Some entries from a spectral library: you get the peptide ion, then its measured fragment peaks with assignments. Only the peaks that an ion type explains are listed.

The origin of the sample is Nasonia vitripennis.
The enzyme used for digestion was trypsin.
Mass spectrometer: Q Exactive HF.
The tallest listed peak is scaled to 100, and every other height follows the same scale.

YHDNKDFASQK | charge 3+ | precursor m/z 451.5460
BEGIN PEAKS
101.071 ... 11 = immonium Q
110.072 ... 23 = immonium H
120.081 ... 63 = immonium F
129.102 ... 100 = y1-18
130.086 ... 33 = y1-17
136.076 ... 39 = immonium Y
147.112 ... 41 = y1
258.145 ... 4 = y2-17
273.133 ... 4 = a2
275.170 ... 5 = y2
301.129 ... 20 = b2
321.138 ... 4 = b5-17^2+
362.200 ... 12 = y3
397.191 ... 6 = y10^3+
416.154 ... 4 = b3
469.240 ... 4 = y8^2+
526.751 ... 4 = y9^2+
580.305 ... 17 = y5
595.273 ... 6 = y10^2+
695.329 ... 17 = y6
END PEAKS
Conf.: 99%

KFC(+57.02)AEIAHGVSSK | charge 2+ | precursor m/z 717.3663
BEGIN PEAKS
110.071 ... 3 = immonium H
120.081 ... 4 = immonium F
129.102 ... 100 = y1-18
130.086 ... 7 = y1-17
147.112 ... 20 = y1
216.133 ... 4 = y2-18
234.144 ... 12 = y2
276.169 ... 8 = b2
308.106 ... 5 = FC(+57.02) internal
321.176 ... 29 = y3
361.119 ... 4 = C(+57.02)AE internal
477.264 ... 22 = y5
479.229 ... 3 = b8^2+
507.747 ... 13 = b9^2+
557.277 ... 7 = b10^2+
579.783 ... 10 = y11^2+
591.789 ... 4 = b11-18^2+
592.288 ... 4 = b11-17^2+
600.796 ... 7 = b11^2+
614.323 ... 18 = y6
636.286 ... 4 = b5
653.315 ... 16 = y12^2+
685.363 ... 20 = y7
708.358 ... 21 = precursor-18^2+
708.857 ... 28 = precursor-17^2+
721.372 ... 5 = a6
749.362 ... 8 = b6
798.449 ... 13 = y8
820.399 ... 10 = b7
927.487 ... 11 = y9
957.459 ... 10 = b8
998.517 ... 23 = y10
1113.557 ... 12 = b10
1158.557 ... 40 = y11
1305.632 ... 23 = y12
END PEAKS
Conf.: 99%

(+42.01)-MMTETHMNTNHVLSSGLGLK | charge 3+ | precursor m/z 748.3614
BEGIN PEAKS
228.133 ... 14 = GLG internal
260.196 ... 15 = y2
305.098 ... 22 = b2
317.218 ... 17 = y3
341.218 ... 18 = GLGL internal
388.135 ... 18 = b3-18
661.391 ... 41 = y7
685.769 ... 40 = b11^2+
735.307 ... 15 = b12^2+
735.885 ... 19 = y14^2+
742.351 ... 21 = precursor-18^3+
774.472 ... 100 = y8
804.426 ... 26 = y15^2+
854.943 ... 25 = y16^2+
873.543 ... 38 = y9
919.448 ... 20 = y17^2+
969.985 ... 31 = y18^2+
1035.499 ... 22 = y19^2+
1233.459 ... 28 = b10
END PEAKS
Conf.: 99%

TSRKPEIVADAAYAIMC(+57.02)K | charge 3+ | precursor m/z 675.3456
BEGIN PEAKS
147.113 ... 100 = y1
307.143 ... 65 = y2
438.183 ... 56 = y3
456.262 ... 36 = b8^2+
622.301 ... 50 = y5
785.359 ... 70 = y6
856.400 ... 49 = y7
927.431 ... 39 = y8
1042.463 ... 64 = y9
1113.505 ... 65 = y10
END PEAKS
Conf.: 99%

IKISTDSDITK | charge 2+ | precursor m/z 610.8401
BEGIN PEAKS
86.097 ... 24 = immonium L/I
88.040 ... 3 = immonium D
129.102 ... 100 = y1-18
130.086 ... 4 = y1-17
147.113 ... 10 = y1
201.122 ... 1 = IS internal
242.186 ... 21 = b2
248.160 ... 7 = y2
337.258 ... 3 = b3-18
355.269 ... 10 = b3
361.242 ... 5 = y3
476.268 ... 1 = y4
545.784 ... 2 = y10-17^2+
554.297 ... 20 = y10^2+
563.303 ... 6 = y5
601.827 ... 3 = precursor-18^2+
678.325 ... 1 = y6
779.379 ... 7 = y7
860.435 ... 2 = b8
866.409 ... 36 = y8
961.482 ... 3 = y9-18
973.511 ... 2 = b9
979.492 ... 52 = y9
END PEAKS
Conf.: 99%

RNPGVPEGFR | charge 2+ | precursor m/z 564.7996
BEGIN PEAKS
84.045 ... 6 = immonium E-18
112.087 ... 14 = immonium R-17
120.081 ... 21 = immonium F
157.108 ... 46 = y1-18
158.092 ... 8 = y1-17
175.119 ... 53 = y1
254.124 ... 18 = b2-17
271.149 ... 31 = b2
362.181 ... 14 = y3-17
379.208 ... 63 = y3
496.301 ... 7 = a5
524.297 ... 39 = b5
555.792 ... 8 = precursor-18^2+
556.286 ... 100 = precursor-17^2+
588.279 ... 18 = y5-17
605.305 ... 28 = y5
722.399 ... 8 = a7
750.389 ... 48 = b7
807.409 ... 15 = b8
858.446 ... 58 = y8
954.480 ... 15 = b9
955.470 ... 6 = y9-17
972.489 ... 32 = y9
END PEAKS
Conf.: 99%